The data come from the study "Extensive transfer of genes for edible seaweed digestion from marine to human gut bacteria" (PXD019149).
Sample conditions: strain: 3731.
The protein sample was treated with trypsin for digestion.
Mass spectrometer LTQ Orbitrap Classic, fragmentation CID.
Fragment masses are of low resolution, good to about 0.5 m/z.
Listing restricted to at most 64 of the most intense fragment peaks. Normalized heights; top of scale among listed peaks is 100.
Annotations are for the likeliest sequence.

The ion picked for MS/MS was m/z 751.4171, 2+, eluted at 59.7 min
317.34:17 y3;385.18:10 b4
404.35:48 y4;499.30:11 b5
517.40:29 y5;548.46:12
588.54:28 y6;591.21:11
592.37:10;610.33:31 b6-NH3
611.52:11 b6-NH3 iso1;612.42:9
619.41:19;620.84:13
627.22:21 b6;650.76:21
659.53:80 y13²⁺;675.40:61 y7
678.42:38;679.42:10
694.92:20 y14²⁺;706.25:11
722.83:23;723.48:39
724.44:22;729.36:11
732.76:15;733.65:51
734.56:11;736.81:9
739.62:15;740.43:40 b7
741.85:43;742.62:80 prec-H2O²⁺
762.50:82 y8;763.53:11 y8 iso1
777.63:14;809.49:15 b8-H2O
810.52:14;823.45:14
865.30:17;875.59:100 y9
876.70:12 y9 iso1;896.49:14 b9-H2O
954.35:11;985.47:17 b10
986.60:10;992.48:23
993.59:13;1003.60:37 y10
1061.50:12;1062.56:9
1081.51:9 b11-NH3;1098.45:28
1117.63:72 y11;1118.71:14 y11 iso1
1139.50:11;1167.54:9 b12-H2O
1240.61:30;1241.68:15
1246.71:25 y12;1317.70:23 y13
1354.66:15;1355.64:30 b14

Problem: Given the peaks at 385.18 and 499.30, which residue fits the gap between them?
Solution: The observed gap, 114.12, agrees with the residue mass of asparagine (N), 114.04.

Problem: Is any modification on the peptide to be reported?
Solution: No modifications to list.

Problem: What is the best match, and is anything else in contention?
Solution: IAAENQLSSALSGLK (99%)

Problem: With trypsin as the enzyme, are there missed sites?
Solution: None present.

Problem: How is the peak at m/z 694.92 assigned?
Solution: Identity of m/z 694.92: y14²⁺ - the last 14 residues (AAENQLSSALSGLK), charge 2+.